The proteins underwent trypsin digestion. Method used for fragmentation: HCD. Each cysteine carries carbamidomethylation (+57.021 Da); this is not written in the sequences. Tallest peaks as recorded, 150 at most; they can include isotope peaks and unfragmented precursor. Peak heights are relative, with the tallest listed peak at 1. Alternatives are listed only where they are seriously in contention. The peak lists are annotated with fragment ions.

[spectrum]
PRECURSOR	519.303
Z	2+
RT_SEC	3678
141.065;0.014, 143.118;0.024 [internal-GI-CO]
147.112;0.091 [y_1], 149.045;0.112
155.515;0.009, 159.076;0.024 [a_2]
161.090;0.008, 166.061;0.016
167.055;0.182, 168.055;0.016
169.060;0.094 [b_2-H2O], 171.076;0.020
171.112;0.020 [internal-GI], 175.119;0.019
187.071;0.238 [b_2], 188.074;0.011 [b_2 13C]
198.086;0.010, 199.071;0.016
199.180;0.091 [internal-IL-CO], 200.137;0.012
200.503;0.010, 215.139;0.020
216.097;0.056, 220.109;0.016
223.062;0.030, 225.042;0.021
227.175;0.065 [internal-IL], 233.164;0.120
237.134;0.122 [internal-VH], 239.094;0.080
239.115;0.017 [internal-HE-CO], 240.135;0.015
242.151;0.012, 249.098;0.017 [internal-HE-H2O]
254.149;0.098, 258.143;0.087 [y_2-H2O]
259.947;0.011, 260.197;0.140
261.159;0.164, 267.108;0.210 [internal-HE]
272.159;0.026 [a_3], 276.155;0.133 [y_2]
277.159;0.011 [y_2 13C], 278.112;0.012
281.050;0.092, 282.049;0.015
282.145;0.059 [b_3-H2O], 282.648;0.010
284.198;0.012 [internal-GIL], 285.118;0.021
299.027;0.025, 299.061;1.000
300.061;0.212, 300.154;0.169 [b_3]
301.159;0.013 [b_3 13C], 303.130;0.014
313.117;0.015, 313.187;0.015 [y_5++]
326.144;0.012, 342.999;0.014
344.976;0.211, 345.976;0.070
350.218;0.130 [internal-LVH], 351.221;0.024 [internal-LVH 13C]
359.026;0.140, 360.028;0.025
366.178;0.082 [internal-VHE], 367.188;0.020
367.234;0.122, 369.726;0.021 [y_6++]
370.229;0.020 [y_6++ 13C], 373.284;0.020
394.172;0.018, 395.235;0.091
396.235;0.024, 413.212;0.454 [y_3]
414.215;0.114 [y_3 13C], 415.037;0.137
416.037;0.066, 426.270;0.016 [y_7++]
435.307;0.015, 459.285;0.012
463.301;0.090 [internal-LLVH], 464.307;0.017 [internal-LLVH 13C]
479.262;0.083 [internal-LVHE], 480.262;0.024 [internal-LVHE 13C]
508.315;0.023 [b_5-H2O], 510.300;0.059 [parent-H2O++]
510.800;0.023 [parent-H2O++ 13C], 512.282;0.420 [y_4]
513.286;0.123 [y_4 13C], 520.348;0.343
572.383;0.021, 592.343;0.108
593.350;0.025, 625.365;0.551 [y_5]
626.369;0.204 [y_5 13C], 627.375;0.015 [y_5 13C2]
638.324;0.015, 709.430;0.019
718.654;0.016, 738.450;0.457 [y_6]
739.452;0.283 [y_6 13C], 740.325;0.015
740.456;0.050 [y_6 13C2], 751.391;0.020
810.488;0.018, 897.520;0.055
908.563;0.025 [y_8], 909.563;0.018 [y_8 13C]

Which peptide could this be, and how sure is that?
- EGILLVHEK | near certain, 99%

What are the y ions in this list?
y1, y2, y3, y4, y5, y6, y7 and y8.

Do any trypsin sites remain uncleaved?
The peptide contains none.

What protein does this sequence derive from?
Motility protein A (motA, Q6MIX4, Bdellovibrio bacteriovorus), residues 251 to 259.

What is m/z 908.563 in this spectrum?
Ion: y_8. m/z: 908.563. Corresponds to the last 8 residues (GILLVHEK), charge 1+.